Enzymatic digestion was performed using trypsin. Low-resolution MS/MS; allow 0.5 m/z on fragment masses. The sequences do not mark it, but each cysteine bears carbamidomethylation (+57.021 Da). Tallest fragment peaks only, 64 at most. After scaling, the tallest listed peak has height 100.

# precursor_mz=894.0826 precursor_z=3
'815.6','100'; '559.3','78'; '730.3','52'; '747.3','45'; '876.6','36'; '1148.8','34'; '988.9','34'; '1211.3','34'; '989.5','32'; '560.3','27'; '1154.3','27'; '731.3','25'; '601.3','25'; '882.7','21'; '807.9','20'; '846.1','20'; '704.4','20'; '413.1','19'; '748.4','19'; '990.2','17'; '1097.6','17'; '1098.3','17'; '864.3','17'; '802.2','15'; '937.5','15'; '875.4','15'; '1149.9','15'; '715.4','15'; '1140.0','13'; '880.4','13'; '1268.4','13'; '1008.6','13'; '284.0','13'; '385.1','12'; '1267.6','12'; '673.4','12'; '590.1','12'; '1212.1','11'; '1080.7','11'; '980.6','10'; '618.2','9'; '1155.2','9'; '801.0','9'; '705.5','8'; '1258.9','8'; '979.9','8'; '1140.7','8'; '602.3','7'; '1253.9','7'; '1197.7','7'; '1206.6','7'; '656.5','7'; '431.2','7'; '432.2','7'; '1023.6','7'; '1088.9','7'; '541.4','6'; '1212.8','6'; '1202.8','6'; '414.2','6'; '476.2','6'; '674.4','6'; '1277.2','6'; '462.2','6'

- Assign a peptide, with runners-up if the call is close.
  LRDHHRHPECYVCTDCGINLK (confidence 0.99)

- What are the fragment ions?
  704.4 -> y(6); 1148.8 -> y(18)++; 385.1 -> b(3); 815.6 -> b(6); 801.0 -> b(12)++; 988.9 -> b(15)++; 1097.6 -> b(17)++; 1154.3 -> b(18)++; 1211.3 -> b(19)++; 1267.6 -> b(20)++; 979.9 -> b(15)-H2O++; 590.1 -> b(9)++ or y(10)++; 705.5 -> y(6) isotope

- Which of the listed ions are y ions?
  y6 and y18.